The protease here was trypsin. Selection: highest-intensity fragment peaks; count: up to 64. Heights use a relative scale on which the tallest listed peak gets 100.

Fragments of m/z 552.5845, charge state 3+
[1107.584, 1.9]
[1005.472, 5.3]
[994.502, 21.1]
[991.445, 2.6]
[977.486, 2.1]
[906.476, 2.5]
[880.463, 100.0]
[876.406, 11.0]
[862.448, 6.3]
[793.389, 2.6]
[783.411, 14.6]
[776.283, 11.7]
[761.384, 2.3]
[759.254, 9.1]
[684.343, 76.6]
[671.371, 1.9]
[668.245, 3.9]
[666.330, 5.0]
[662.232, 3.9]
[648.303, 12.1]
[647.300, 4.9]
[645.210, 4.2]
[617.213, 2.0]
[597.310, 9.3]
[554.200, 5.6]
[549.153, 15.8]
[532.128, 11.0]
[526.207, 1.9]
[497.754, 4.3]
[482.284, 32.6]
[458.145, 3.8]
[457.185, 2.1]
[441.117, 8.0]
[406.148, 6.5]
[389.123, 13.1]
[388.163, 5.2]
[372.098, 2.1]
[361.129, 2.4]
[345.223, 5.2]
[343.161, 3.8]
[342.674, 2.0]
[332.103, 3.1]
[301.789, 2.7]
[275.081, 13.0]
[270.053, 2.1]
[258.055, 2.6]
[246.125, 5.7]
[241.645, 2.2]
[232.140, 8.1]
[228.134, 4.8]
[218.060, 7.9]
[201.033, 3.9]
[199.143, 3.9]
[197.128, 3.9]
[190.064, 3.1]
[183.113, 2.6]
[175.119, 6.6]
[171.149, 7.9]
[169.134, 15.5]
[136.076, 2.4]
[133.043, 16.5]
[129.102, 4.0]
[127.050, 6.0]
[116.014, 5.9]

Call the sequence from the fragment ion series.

With m/z 552.5845 and charge 3+, the precursor has a neutral mass of 1654.732 Da.

Beginning at water plus a proton (19.018), read the y ions from the C-terminus:
y1 175.119: +156.101 = R
y2 232.140: +57.021 = G
y3 345.223: +113.083 = L/I
y4 482.284: +137.061 = H
y5 597.310: +115.026 = D
y6 684.343: +87.033 = S
y7 783.411: +99.068 = V
y8 880.463: +97.052 = P
y9 994.502: +114.039 = N
y10 1107.584: +113.082 = L/I
Subtract the last y ion from the whole peptide (MH+): 548.15 = a gap (residues unknown)

b ions, from the N-terminus, starting at a proton (1.007):
b2 218.060: +217.053 = a gap that may be C(+57.02) + G (this step gives no order)
b3 275.081: +57.021 = G
b4 389.123: +114.042 = N
b5 549.153: +160.030 = C(+57.02)
b6 662.232: +113.079 = L/I
b7 776.283: +114.051 = N

Putting the steps together: <217.053>GNC(+57.02)LNPVSDHLGR. This is not a full sequence. Any L could be I.

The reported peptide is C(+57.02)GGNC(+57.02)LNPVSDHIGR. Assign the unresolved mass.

- C(+57.02)G: calculated 217.052, observed 217.053
The peptide's calculated mass is 1654.730 Da.

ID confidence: 99%
Interpreted peaks: 133.043 -> a1 | 169.134 -> int. PV-CO | 175.119 -> y1 | 190.064 -> a2 | 197.128 -> int. PV | 218.060 -> b2 | 228.134 -> int. LN | 232.140 -> y2 | 241.645 -> y4^2 | 275.081 -> b3 | 332.103 -> int. GNC(+57.02) | 342.674 -> y6^2 | 345.223 -> y3 | 361.129 -> a4 | 372.098 -> b4-NH3 | 388.163 -> int. NC(+57.02)L | 389.123 -> b4 | 482.284 -> y4 | 497.754 -> y9^2 | 532.128 -> b5-NH3 | 549.153 -> b5 | 597.310 -> y5 | 645.210 -> b6-NH3 | 662.232 -> b6 | 666.330 -> y6-H2O | 684.343 -> y6 | 759.254 -> b7-NH3 | 776.283 -> b7 | 783.411 -> y7 | 862.448 -> y8-H2O | 880.463 -> y8 | 977.486 -> y9-NH3 | 994.502 -> y9 | 1107.584 -> y10